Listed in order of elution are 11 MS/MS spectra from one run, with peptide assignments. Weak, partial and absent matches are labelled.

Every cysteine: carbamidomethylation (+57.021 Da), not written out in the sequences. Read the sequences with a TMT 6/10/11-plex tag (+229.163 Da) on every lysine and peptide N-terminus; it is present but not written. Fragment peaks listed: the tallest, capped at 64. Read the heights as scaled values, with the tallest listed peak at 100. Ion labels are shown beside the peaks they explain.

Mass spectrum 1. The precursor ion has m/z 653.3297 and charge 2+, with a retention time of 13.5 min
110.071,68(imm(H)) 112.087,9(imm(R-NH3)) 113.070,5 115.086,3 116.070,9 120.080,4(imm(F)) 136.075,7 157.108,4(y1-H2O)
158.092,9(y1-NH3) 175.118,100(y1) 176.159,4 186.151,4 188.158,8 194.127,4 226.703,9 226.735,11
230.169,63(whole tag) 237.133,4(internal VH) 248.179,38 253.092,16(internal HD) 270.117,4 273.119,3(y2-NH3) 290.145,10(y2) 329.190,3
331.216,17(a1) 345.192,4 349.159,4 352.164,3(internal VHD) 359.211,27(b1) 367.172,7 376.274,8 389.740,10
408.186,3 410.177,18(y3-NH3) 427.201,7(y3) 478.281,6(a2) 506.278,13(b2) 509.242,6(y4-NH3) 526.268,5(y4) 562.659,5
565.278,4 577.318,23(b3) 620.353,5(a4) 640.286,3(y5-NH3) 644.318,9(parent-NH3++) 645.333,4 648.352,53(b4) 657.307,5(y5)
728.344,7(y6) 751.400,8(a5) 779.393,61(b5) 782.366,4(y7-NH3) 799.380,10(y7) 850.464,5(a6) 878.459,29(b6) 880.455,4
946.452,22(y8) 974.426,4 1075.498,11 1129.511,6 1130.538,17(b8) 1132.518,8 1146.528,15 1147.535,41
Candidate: EFAAMVHDR via the M+1 peak
Estimated confidence: 90%
Molecular formula: C54[13C]4H90N15[15N]O16S; Backbone bonds with an ion: 8 of 8; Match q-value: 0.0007; Observed mass: 1304.645 Da (M+1 peak); Residues whose order the peaks leave open: none

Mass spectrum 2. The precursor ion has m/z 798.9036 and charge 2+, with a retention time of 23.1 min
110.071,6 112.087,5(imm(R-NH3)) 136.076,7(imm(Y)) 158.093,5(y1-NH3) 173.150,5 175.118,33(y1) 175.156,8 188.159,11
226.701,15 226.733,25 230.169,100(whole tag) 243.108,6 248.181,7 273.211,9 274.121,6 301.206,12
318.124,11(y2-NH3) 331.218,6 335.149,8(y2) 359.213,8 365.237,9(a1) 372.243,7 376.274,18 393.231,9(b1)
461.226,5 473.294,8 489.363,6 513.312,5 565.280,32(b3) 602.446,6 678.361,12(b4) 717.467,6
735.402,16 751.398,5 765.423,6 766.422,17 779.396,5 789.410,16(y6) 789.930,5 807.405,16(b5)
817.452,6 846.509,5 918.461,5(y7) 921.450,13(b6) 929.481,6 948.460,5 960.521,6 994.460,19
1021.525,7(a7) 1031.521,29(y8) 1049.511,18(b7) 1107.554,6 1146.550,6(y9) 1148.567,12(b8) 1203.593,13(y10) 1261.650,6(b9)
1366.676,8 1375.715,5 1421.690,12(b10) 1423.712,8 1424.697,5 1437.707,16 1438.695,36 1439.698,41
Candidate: YGDLENQVLCR via the M+1 peak
Estimated confidence: 99%
Molecular formula: C65[13C]4H111N18[15N]O22S; Backbone bonds with an ion: 10 of 10; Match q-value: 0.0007; Observed mass: 1595.793 Da (M+1 peak); Residues whose order the peaks leave open: none

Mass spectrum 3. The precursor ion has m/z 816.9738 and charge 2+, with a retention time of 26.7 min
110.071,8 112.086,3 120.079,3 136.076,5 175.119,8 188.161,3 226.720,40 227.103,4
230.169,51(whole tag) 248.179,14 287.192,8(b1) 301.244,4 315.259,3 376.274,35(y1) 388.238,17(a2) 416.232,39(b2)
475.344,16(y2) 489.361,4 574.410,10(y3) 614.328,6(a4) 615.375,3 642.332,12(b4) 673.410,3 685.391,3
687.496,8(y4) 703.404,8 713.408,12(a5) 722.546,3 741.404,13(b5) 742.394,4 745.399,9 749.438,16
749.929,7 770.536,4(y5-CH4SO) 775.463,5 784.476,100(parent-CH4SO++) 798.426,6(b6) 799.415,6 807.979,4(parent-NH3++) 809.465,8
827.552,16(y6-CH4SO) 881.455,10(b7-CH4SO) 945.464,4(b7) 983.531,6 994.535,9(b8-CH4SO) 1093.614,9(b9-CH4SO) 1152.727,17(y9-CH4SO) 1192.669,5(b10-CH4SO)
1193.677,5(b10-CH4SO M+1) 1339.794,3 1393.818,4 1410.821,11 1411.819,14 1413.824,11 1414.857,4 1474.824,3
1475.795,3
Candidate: GEPEVGM[+15.9949]LVVK via the M+1 peak
Estimated confidence: 99%
Molecular formula: C67[13C]8H128N14[15N]2O21S; Backbone bonds with an ion: 9 of 10; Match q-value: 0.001; Observed mass: 1631.933 Da (M+1 peak); Residues whose order the peaks leave open: P3-E4

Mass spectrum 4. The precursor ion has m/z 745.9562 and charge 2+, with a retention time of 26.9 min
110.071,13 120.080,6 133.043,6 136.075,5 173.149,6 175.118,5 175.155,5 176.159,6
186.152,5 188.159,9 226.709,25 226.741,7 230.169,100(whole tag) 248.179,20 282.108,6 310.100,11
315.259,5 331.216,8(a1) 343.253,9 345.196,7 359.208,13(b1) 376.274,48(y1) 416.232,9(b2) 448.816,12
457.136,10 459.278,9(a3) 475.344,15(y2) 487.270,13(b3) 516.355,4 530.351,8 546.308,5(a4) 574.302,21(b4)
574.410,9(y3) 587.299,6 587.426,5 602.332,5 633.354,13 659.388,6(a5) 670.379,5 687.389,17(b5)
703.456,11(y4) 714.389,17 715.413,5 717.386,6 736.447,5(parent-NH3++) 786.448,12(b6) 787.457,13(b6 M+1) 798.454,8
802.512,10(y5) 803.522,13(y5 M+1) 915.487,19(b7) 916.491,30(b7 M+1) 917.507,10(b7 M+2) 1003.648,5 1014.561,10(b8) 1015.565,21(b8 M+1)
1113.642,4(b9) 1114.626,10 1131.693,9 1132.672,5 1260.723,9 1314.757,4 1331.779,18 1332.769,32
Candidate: EGASIVEVVK via the M+2 peak
Estimated confidence: 99%
Molecular formula: C61[13C]8H119N13[15N]2O20; Backbone bonds with an ion: 9 of 9; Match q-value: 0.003; Observed mass: 1489.898 Da (M+2 peak); Residues whose order the peaks leave open: none

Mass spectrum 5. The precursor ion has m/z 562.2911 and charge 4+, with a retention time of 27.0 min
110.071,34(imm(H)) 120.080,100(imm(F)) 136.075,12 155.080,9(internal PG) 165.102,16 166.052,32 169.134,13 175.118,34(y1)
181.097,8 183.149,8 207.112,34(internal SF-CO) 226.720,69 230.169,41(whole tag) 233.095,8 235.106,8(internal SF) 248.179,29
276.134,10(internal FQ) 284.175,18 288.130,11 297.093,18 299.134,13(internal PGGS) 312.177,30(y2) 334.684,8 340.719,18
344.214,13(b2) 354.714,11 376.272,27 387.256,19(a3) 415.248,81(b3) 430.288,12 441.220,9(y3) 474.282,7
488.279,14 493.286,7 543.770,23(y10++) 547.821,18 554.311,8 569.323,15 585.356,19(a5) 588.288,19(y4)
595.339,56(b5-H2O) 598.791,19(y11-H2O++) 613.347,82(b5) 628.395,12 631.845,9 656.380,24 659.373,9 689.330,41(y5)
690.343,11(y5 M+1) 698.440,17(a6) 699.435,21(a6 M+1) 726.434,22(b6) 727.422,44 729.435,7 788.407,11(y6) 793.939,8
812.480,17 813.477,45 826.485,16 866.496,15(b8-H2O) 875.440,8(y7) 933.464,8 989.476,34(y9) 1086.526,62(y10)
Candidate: GGAPTLASFQPGGSVTFEHR via the M+1 peak
Estimated confidence: 95%
Molecular formula: C97[13C]4H154N27[15N]O30; Backbone bonds with an ion: 13 of 19; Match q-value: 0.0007; Observed mass: 2245.135 Da (M+1 peak); Residues whose order the peaks leave open: G1-G2, P4-T5, A7-Q10

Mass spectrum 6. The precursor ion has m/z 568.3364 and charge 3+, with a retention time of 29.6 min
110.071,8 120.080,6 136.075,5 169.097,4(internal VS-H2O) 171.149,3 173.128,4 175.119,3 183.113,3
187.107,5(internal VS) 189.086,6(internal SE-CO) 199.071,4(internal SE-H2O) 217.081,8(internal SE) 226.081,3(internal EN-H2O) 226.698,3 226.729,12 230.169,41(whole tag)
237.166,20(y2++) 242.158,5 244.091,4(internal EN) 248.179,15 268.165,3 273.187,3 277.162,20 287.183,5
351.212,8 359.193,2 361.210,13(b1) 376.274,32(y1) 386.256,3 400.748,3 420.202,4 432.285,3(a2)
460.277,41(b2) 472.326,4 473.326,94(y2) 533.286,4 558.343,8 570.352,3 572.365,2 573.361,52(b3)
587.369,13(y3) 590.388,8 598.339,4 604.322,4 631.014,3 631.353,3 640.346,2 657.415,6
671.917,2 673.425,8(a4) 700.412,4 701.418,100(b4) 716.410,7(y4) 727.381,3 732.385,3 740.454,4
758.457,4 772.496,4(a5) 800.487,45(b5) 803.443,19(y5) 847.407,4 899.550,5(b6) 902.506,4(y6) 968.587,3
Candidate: MVIQVVSENPK via the M+1 peak
Estimated confidence: 99%
Molecular formula: C70[13C]8H134N16[15N]2O21S; Backbone bonds with an ion: 10 of 10; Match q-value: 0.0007; Observed mass: 1701.987 Da (M+1 peak); Residues whose order the peaks leave open: none

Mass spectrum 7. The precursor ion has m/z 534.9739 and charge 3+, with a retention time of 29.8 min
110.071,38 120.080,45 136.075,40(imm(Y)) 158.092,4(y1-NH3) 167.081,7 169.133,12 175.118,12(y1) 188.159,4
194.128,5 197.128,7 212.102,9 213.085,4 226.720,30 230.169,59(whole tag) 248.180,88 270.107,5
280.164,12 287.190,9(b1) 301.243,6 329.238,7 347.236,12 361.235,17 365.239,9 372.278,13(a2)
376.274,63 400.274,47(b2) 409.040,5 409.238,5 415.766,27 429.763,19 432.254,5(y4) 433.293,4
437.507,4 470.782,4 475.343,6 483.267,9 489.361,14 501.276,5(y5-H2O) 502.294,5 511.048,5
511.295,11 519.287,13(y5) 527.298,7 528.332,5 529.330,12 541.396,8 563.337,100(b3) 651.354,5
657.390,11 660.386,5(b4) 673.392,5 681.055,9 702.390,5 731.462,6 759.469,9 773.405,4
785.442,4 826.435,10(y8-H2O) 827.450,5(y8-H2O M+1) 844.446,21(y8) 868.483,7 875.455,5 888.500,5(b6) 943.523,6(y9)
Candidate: GLYPVET[-18.0106]ISTVGR
Estimated confidence: 75%
Other possibilities: GLYPVETIS[-18.0106]TVGR 10%
The peaks do not settle the modification site.
Observed mass: 1601.900 Da

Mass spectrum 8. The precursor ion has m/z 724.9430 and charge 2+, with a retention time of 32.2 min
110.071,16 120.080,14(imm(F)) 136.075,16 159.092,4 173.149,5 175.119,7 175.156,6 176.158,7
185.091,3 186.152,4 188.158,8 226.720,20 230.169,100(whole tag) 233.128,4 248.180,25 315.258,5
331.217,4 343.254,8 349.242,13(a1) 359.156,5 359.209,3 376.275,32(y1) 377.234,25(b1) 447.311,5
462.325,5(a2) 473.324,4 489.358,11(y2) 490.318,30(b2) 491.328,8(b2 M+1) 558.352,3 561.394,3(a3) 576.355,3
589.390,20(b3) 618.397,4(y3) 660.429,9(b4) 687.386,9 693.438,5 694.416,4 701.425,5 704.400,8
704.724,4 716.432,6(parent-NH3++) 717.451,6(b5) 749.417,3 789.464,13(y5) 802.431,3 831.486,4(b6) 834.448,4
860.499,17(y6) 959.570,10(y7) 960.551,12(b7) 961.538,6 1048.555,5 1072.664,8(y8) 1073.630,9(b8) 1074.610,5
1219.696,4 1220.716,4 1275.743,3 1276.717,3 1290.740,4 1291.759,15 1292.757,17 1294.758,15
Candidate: FLVAGNELK
Estimated confidence: 99%
Molecular formula: C62[13C]8H115N13[15N]2O17; Backbone bonds with an ion: 8 of 8; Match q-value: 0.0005; Observed mass: 1447.871 Da; Residues whose order the peaks leave open: none

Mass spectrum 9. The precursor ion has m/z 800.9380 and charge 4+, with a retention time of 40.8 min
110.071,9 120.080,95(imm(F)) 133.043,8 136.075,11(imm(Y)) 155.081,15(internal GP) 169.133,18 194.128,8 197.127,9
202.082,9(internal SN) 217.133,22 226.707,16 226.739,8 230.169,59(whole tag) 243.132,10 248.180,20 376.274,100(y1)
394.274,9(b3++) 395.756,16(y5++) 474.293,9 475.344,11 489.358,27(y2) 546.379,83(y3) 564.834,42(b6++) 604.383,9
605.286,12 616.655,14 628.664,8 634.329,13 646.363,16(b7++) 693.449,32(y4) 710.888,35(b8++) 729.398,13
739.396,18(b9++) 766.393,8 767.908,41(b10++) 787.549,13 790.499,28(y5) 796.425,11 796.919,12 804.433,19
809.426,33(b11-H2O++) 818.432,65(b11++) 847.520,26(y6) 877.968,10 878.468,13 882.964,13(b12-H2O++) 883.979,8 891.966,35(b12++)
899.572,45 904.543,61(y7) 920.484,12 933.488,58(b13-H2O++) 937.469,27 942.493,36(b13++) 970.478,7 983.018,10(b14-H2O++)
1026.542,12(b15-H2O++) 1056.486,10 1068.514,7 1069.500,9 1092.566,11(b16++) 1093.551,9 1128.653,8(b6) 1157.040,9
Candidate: SLKPEDYEGGTFTVSNLGGPFGIK
Estimated confidence: 99%
Molecular formula: C138[13C]12H233N30[15N]3O43; Backbone bonds with an ion: 17 of 23; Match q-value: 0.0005; Observed mass: 3199.723 Da; Residues whose order the peaks leave open: S1-K3, P4-D6, V14-N16

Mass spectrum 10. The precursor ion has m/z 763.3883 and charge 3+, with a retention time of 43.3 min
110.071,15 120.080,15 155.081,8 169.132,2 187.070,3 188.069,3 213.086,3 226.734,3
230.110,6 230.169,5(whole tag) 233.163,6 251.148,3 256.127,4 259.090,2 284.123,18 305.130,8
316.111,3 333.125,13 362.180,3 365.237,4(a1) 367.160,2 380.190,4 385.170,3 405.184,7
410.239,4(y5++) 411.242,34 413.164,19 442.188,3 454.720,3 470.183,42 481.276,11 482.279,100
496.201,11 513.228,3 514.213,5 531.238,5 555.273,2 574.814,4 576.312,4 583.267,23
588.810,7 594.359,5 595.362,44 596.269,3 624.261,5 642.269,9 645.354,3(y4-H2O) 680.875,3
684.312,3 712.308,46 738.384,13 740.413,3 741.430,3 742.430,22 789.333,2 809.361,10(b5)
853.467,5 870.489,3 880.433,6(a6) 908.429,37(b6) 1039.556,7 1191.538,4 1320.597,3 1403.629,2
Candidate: YEGDDVNMMLARSEAK via the M+1 peak
Estimated confidence: 60%
Other possibilities: RVSADSGSAGHWFRSPEGR 15%
The evidence is split between these peptides.
Observed mass: 2287.143 Da (M+1 peak)

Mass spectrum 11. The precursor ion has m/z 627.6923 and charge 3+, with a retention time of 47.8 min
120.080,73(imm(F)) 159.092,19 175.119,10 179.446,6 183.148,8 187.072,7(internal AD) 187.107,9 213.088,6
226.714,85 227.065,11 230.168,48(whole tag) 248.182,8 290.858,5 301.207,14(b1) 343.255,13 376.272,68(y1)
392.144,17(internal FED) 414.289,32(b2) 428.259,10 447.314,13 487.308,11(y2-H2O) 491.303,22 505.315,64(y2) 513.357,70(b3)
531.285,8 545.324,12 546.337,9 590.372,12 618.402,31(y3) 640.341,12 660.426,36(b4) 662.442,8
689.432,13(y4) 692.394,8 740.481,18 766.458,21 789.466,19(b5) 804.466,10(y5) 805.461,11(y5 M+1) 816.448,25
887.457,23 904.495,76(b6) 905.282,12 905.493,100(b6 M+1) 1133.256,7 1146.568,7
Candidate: AIVFEDVADALEK via the M+3 peak
Estimated confidence: 99%
Molecular formula: C80[13C]8H142N16[15N]2O26; Backbone bonds with an ion: 11 of 12; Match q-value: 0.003; Observed mass: 1880.055 Da (M+3 peak); Residues whose order the peaks leave open: V7-A8

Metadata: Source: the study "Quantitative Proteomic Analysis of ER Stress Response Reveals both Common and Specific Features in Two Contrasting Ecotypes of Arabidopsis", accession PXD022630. Material from Arabidopsis thaliana was analysed. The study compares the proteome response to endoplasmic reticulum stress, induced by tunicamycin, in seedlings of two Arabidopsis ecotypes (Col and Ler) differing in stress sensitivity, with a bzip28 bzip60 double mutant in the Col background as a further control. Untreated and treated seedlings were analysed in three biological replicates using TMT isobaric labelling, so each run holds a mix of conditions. Conditions of this sample: material: whole seedlings. Digest: trypsin. Instrument used: Q Exactive. Fragmentation used: HCD.